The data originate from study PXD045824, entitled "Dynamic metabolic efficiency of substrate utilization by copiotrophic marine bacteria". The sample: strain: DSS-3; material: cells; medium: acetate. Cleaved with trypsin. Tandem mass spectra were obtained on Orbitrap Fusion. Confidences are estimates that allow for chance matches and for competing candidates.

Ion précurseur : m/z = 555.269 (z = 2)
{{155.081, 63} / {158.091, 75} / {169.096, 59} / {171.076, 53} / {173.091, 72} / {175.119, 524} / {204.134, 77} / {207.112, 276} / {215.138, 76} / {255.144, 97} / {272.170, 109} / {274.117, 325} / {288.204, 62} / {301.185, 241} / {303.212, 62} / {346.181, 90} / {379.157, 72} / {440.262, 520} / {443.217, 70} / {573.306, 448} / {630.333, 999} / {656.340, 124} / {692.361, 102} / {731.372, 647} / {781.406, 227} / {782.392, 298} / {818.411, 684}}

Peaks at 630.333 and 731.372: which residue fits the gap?
A difference of 101.039 is observed; it matches threonine (T), residue mass 101.048.

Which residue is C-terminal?
Arginine, written R.

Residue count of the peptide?
Residue count: 12.

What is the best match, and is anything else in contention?
1. GSFSTGGGLNGR (prob. 0.99)

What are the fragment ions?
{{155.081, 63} unknown / {158.091, 75} y1-NH3 / {169.096, 59} unknown / {171.076, 53} unknown / {173.091, 72} unknown / {175.119, 524} y1 / {204.134, 77} unknown / {207.112, 276} unknown / {215.138, 76} unknown / {255.144, 97} unknown / {272.170, 109} unknown / {274.117, 325} b3-H2O / {288.204, 62} unknown / {301.185, 241} unknown / {303.212, 62} unknown / {346.181, 90} y3 / {379.157, 72} b4 / {440.262, 520} unknown / {443.217, 70} unknown / {573.306, 448} y6 / {630.333, 999} y7 / {656.340, 124} unknown / {692.361, 102} unknown / {731.372, 647} y8 / {781.406, 227} unknown / {782.392, 298} unknown / {818.411, 684} y9}

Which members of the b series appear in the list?
b4.

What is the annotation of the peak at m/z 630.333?
The peak at m/z 630.333 comes from y7, that is, the last 7 residues (GGGLNGR), charge 1+.